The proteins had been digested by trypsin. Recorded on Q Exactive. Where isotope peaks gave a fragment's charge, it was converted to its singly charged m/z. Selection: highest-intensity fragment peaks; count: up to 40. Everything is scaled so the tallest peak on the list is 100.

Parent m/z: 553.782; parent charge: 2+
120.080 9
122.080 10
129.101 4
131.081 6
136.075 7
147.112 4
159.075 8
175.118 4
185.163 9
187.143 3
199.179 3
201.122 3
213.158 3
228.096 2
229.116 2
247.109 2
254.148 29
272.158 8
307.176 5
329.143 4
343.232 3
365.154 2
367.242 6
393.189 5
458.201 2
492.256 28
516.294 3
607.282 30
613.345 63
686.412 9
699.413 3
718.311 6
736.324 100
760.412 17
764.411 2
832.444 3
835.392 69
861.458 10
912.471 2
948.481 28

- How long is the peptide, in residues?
  The peptide is 10 residues long.

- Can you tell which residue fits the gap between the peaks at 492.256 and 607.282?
  The gap is 115.026, which matches aspartate (D), residue mass 115.027.

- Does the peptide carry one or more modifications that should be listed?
  No, nothing to report.

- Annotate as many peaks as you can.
  131.08 a2
159.08 b2
175.12 y1
185.16 int. LV-CO
201.12 int. VE-CO
213.16 int. LV
229.12 int. VE
254.15 b3-H2O
272.16 b3
393.19 y3
492.26 y4
607.28 y5
718.31 y6-H2O
736.32 y6
835.39 y7
948.48 y8

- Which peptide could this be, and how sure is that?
  GTLVEDVMSR
How sure: almost certain, 99%

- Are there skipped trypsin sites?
  No missed cleavages.

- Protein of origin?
  ZFYVE26-like TPR repeats domain-containing protein (C24_LOCUS8816, A0A5S9X165), residues 813 to 822; number of other genes with the same peptide: 4.

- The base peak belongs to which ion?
  mz=736.324; ion=y6; description=the last 6 residues (EDVMSR), charge 1+

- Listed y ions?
  y1, y3, y4, y5, y6, y7 and y8.